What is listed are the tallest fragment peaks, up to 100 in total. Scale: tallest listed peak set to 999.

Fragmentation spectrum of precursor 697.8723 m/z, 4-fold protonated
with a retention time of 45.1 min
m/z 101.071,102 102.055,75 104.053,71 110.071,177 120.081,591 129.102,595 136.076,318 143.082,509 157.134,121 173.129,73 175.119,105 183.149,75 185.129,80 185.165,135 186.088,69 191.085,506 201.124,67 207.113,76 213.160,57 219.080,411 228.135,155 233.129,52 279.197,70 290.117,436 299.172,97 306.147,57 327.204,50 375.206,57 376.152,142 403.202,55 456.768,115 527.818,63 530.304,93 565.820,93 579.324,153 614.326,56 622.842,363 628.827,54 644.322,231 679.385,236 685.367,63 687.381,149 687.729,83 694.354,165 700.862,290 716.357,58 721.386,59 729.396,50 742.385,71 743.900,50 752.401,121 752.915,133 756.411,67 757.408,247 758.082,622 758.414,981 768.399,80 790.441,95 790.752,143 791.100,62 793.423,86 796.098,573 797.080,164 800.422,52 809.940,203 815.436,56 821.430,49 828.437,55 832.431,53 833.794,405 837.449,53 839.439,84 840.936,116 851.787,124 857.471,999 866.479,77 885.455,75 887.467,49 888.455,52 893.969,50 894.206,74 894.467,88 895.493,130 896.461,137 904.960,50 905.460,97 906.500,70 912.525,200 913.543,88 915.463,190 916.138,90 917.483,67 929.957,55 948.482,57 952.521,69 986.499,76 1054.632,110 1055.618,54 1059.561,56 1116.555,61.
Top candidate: SMALNPDRATLNFLNAFPEEIRLR
Confidence: secure
Elemental formula: C123H198N36O36S
Intensity explained: 55%
Backbone bonds with an ion: 16 of 23
Taxon: Akkermansia muciniphila
Explained peaks: 857.471: y22^3+, 758.414: y19^3+ 13C, 758.082: y19^3+, 120.081: immonium F, 796.098: y20^3+, 191.085: a2, 290.117: b3, 219.080: b2, 833.794: y21^3+, 622.842: y10^2+, 679.385: y11^2+, 809.940: y13^2+, 912.525: y7, 228.135: internal-LN, 687.381: y17^3+, 752.915: y12^2+, 895.493: y7-17, 157.134: internal-AL-28, 456.768: y7^2+, 175.119: y1, 299.172: internal-ALN, 530.304: y8^2+, 565.820: y9^2+, 185.129: internal-AL, 866.479: y14^2+, 102.055: immonium E, 104.053: immonium M, 279.197: y4^2+, 952.521: y16^2+, 186.088: internal-NA, 1116.555: b20^2+, 716.357: b13^2+, 375.206: a4, 614.326: y10-17^2+, 929.957: b17-18^2+, 403.202: b4, 743.900: y12-18^2+
Looks chimeric with: HGANPHFLRDAALLYQSACHTFKLVDGAYIR (5+), giving 579.324: y5, 694.354: y6, 793.423: y7, 906.500: y8

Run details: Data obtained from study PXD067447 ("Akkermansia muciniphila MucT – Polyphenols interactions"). The sample was prepared from Akkermansia muciniphila ATCC BAA-835. The study examines how the gut bacterium Akkermansia muciniphila MucT adapts at the proteome level to dietary proanthocyanidins, with attention to iron acquisition and xenosiderophore uptake. Cultures were grown in basal medium with cranberry PACs, grape skin PACs, urolithin A or a vehicle control, in triplicate, and harvested after 12 and 21 hours. Proteins were digested with trypsin. Note that the data were acquired on Orbitrap Exploris 480 with HCD fragmentation.